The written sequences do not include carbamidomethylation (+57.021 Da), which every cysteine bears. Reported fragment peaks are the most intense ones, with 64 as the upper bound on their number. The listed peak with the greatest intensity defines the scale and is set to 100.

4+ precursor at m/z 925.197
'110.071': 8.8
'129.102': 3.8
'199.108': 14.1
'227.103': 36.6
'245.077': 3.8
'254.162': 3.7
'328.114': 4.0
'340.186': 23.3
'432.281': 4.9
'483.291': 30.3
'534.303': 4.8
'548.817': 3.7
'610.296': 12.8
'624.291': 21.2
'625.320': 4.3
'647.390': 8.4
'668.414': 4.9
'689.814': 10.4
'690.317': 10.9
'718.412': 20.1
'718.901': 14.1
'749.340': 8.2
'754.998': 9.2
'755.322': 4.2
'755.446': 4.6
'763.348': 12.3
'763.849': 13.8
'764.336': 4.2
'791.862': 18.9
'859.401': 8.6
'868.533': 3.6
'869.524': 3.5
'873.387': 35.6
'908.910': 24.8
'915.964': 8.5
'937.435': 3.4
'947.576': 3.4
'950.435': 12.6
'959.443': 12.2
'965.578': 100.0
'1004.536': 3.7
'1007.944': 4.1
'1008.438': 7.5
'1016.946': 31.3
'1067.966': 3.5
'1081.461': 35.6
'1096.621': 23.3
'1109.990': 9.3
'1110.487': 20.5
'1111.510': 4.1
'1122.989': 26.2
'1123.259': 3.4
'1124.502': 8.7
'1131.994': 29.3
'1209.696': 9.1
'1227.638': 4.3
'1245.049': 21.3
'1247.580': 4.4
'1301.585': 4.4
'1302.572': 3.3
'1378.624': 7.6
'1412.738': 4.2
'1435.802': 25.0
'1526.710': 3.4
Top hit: RPEEIGAGDQGHMFGYATDETPELMPLSHVLATK
Reliability: high, 98%
PTMs: none
Calculated monoisotopic mass: 3696.7552 Da
Explained intensity: 83%
Bond coverage: 19 of 33
Neutral mass: 3696.759 Da
Annotated peaks: 110.071 [immonium H], 129.102 [y1-H2O], 199.108 [int TP], 227.103 [int PE], 245.077 [int DE], 254.162 [b2], 340.186 [int PEL], 432.281 [y4], 483.291 [y9++], 534.303 [int PLSHV], 548.817 [y10++], 624.291 [b12++], 625.320 [b5], 647.390 [int PLSHVL], 668.414 [y6], 689.814 [b13++], 690.317 [b13++ isotope], 718.412 [y13++], 754.998 [b21+++], 755.446 [y7], 763.348 [b14++], 763.849 [b14++ isotope], 791.862 [b15++], 868.533 [y8], 873.387 [b16++], 908.910 [b17++], 947.576 [y9-H2O], 950.435 [b18-H2O++], 959.443 [b18++], 965.578 [y9], 1007.944 [b19-H2O++], 1008.438 [b19-NH3++], 1016.946 [b19++], 1081.461 [b20++], 1096.621 [y10], 1122.989 [b21-H2O++], 1131.994 [b21++], 1209.696 [y11], 1245.049 [b23++], 1247.580 [b12], 1301.585 [b24++], 1378.624 [b13], 1435.802 [y13]

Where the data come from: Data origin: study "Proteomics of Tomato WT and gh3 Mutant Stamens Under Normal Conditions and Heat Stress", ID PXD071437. The material is from Solanum lycopersicum. The sample: strain: Micro-Tom; material: stamens from 10 mm floral buds. Protease: trypsin. The mass spectrometer was Q Exactive.